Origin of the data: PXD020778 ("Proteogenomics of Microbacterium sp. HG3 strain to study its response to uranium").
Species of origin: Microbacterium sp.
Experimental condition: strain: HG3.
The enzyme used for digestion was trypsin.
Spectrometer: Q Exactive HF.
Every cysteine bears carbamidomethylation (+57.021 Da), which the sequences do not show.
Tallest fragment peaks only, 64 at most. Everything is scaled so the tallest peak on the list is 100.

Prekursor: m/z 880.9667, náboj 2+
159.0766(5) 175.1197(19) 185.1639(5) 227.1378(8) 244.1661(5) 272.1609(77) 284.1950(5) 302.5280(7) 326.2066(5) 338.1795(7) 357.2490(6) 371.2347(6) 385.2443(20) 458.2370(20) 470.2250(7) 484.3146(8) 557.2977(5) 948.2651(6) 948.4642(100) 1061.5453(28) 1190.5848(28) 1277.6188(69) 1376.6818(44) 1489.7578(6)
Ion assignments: 175.12 (y_1 +R), 458.24 (y_4 +GPE), 557.30 (y_5 +V), 948.46 (y_8 +PYM), 1061.55 (y_9 +L), 1190.58 (y_10 +E), 1277.62 (y_11 +S), 1376.68 (y_12 +V), 1489.76 (y_13 +I), 159.08 (b_2 +TG), 272.16 (b_3 +I), 385.24 (b_4 +I), 484.31 (b_5 +V), 244.17 (a_3), 357.25 (a_4), 284.20 (internal-GII)
Likeliest peptide: TGIIVSELPYMVGPER - 0.99
Formula: C79H129N19O24S
Mass error: +0.6 ppm
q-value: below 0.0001
Observed mass: 1759.919 Da
Residues whose order the peaks leave open: T1-G2, P9-M11, G13-E15